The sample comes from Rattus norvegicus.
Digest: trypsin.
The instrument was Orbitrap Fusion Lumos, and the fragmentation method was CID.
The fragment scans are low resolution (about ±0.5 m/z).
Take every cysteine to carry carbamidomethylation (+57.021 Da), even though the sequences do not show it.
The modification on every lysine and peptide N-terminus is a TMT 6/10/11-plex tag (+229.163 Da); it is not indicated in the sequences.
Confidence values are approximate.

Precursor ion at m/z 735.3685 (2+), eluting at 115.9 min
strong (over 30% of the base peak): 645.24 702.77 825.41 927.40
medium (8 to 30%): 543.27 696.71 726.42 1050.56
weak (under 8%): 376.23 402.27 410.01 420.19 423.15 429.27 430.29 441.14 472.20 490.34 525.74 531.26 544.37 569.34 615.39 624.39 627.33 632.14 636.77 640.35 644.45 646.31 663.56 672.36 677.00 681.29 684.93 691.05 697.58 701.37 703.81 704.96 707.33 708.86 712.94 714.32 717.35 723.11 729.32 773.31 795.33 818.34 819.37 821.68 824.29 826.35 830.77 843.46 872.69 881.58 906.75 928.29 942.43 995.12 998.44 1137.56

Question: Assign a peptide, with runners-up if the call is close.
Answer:
- NQAPGQPGASQW (99%)

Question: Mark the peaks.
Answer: y3 = 420.19, y6 = 645.24, y9 = 927.40, y10 = 998.44, b2 = 472.20, b3 = 543.27, b6 = 825.41, b9 = 1050.56, b10 = 1137.56, y5-NH3 = 531.26, precursor-H2O²⁺ = 726.42, b3 M+1 = 544.37, y6 M+1 = 646.31, b6 M+1 = 826.35, y9 M+1 = 928.29

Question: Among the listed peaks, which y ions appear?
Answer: y3, y6, y9 and y10.

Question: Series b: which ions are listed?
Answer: b2, b3, b6, b9 and b10.

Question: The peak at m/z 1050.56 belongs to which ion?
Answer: m/z 1050.56 is assigned as b9, that is, the first 9 residues (NQAPGQPGA), charge 1+.